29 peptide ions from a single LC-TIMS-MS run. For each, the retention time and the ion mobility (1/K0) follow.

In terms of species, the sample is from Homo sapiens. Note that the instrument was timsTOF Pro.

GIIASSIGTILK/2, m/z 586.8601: 72.7 min, 1/K0 0.915
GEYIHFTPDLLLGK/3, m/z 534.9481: 76.6 min, 1/K0 0.823
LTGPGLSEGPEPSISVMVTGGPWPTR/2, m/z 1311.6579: 87.8 min, 1/K0 1.318
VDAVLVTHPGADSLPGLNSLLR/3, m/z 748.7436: 83.4 min, 1/K0 0.915
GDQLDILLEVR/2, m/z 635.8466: 78.3 min, 1/K0 0.950
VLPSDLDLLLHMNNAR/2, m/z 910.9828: 82.0 min, 1/K0 1.192
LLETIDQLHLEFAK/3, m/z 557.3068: 76.2 min, 1/K0 0.857
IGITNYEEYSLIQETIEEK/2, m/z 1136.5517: 86.0 min, 1/K0 1.231
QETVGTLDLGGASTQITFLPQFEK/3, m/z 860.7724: 93.3 min, 1/K0 0.985
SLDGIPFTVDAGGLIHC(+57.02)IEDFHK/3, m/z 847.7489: 96.0 min, 1/K0 1.066
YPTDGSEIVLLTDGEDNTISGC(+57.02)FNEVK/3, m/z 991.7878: 86.4 min, 1/K0 1.046
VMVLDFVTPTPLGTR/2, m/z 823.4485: 88.3 min, 1/K0 1.052
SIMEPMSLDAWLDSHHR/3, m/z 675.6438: 72.8 min, 1/K0 0.927
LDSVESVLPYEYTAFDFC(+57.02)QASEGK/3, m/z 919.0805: 93.0 min, 1/K0 0.992
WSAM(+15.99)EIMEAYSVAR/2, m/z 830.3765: 75.1 min, 1/K0 1.058
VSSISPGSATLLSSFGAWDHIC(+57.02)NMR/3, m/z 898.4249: 89.1 min, 1/K0 1.008
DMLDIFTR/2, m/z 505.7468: 77.9 min, 1/K0 0.855
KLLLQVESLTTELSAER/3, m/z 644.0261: 75.3 min, 1/K0 0.876
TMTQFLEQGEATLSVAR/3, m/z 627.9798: 77.3 min, 1/K0 0.914
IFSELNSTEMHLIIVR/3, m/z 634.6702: 76.3 min, 1/K0 0.895
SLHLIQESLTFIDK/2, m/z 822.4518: 75.5 min, 1/K0 1.086
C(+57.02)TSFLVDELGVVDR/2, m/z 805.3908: 79.1 min, 1/K0 1.059
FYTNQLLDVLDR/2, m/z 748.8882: 83.6 min, 1/K0 1.024
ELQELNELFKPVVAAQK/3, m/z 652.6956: 75.6 min, 1/K0 0.915
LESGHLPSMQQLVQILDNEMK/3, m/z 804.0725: 101.3 min, 1/K0 0.972
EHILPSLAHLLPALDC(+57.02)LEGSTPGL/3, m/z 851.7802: 104.4 min, 1/K0 1.002
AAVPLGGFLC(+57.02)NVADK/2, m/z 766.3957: 75.3 min, 1/K0 1.040
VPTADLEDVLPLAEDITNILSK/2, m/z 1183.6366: 112.4 min, 1/K0 1.305
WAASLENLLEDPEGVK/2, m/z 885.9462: 85.5 min, 1/K0 1.102